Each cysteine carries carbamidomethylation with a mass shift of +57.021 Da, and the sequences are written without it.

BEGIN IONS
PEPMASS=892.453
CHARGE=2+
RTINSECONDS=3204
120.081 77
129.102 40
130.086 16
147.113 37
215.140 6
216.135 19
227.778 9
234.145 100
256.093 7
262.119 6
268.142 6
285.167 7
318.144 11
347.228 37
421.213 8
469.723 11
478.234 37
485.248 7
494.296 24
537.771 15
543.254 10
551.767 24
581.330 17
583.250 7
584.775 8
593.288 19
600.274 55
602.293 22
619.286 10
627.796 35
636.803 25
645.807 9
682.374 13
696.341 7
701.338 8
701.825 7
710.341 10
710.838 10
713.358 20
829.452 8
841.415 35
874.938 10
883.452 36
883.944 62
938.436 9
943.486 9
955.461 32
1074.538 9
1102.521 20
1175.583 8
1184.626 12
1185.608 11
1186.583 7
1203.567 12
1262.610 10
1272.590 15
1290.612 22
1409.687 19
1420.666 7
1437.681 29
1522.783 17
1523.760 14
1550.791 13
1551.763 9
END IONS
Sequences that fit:
#1 QREADIQNFTSFISK | 99%
Elemental formula: C78H122N22O26; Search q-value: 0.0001; Source protein: Enoyl-CoA delta isomerase 1, mitochondrial (Eci1, P42125); Position in protein: 256-270; Taxon: Mus musculus; Observed mass: 1782.891 Da; Stretches of unproven order: Q1-R2, E3-A4
Fragment annotation: 120.08 imm. F | 129.10 y1-18 | 130.09 y1-17 | 147.11 y1 | 216.14 y2-18 | 234.15 y2 | 262.12 int. NF | 268.14 b2-17 | 285.17 b2 | 347.23 y3 | 421.21 b7(2+) | 469.72 b8-17(2+) | 478.23 b8(2+) | 485.25 b4 | 494.30 y4 | 543.25 b9-17(2+) | 551.77 b9(2+) | 581.33 y5 | 583.25 b5-17 | 593.29 b10-18(2+) | 600.27 b5 | 602.29 b10(2+) | 636.80 b11-18(2+) | 645.81 b11(2+) | 682.37 y6 | 696.34 b6-17 | 710.34 b12-18(2+) | 710.84 b12-17(2+) | 713.36 b6 | 829.45 y7 | 841.42 b7 | 883.45 precursor-18(2+) | 883.94 precursor-17(2+) | 938.44 b8-17 | 943.49 y8 | 955.46 b8 | 1074.54 a9 | 1102.52 b9 | 1175.58 a10 | 1184.63 y10 | 1203.57 b10 | 1262.61 a11 | 1272.59 b11-18 | 1290.61 b11 | 1409.69 a12 | 1420.67 b12-17 | 1437.68 b12

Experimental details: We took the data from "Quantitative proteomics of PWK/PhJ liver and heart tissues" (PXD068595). organism=Mus musculus. Experimental condition: strain: PWK/PhJ; material: heart. Digested with trypsin. Measured on Orbitrap Exploris 480 (HCD).